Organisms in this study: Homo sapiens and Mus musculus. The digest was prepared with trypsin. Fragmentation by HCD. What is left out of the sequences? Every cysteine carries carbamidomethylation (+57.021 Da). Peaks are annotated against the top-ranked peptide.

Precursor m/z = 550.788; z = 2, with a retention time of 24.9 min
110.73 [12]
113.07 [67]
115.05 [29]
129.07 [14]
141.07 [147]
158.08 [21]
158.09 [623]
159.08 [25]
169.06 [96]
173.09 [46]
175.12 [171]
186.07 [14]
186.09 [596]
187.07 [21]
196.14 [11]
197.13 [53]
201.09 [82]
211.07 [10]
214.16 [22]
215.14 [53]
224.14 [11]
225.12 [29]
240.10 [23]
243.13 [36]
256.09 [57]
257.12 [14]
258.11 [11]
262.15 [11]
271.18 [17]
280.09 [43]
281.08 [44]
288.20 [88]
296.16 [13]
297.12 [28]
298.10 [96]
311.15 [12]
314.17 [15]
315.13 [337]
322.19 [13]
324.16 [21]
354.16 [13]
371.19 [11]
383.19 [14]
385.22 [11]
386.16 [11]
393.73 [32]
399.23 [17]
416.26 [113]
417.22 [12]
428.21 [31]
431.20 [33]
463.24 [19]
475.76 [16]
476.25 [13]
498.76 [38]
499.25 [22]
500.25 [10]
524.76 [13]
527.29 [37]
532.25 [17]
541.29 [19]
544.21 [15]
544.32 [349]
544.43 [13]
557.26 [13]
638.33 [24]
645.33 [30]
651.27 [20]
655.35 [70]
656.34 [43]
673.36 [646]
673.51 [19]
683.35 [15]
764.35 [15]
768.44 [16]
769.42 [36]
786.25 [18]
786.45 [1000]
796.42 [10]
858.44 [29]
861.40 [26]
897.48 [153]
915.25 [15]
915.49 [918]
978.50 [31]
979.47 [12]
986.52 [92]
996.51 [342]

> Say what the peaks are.
y1 = 175.12, y2 = 288.20, y3 = 416.26, y4 = 544.32, y5 = 673.36, y6 = 786.45, y6++ = 393.73, y7 = 915.49, y8 = 986.52, b2 = 186.09, b3 = 315.13, b4 = 428.21, b5 = 557.26, y2-NH3 = 271.18, y3-NH3 = 399.23, y4-NH3 = 527.29, y5-H2O = 655.35, y5-NH3 = 656.34, y6-H2O = 768.44, y6-NH3 = 769.42, y6-NH3++ = 385.22, y7-H2O = 897.48, b2-NH3 = 169.06, b3-H2O = 297.12, b3-NH3 = 298.10, a2 = 158.09, int. AE-CO = 173.09, int. AE = 201.09, int. EL-CO = 215.14, int. EL-H2O = 225.12, int. EQ-H2O = 240.10, int. EL = 243.13, int. QQ = 257.12, int. EQ = 258.11, int. AEL-H2O = 296.16, int. AEL = 314.17, int. LEQ = 371.19, int. LEQQ = 499.25

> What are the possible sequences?
NAELEQQLR
Estimated probability: 99%
Likely interfering peptide: QLNVIDNQR [z=2] - y3 = 417.22, y4 = 532.25, y5 = 645.33, y7 = 858.44